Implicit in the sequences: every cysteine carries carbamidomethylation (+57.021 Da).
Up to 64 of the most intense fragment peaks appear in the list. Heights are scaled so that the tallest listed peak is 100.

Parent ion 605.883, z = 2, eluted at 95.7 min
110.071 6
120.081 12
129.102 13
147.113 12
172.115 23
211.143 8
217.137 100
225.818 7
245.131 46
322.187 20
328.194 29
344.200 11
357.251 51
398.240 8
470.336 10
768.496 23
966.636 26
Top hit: MIVVANLLPLK 99%
Mods: none; Share of listed intensity explained: 76%; Bond coverage: 6 of 10; Protein's organism: Solanum lycopersicum; Measured neutral mass: 1209.751 Da
Peak annotations:
| m/z | ion |
|---|---|
| 129.102 | y1-H2O |
| 147.113 | y1 |
| 211.143 | int LP |
| 217.137 | a2 |
| 245.131 | b2 |
| 344.200 | b3 |
| 357.251 | y3 |
| 398.240 | int VANL |
| 470.336 | y4 |
| 768.496 | y7 |
| 966.636 | y9 |

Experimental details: Biological source: Solanum lycopersicum. Recorded for this sample: strain: Micro-Tom; material: stamens from 10 mm floral buds. Proteins were proteolysed with trypsin. Note that the instrument was Q Exactive.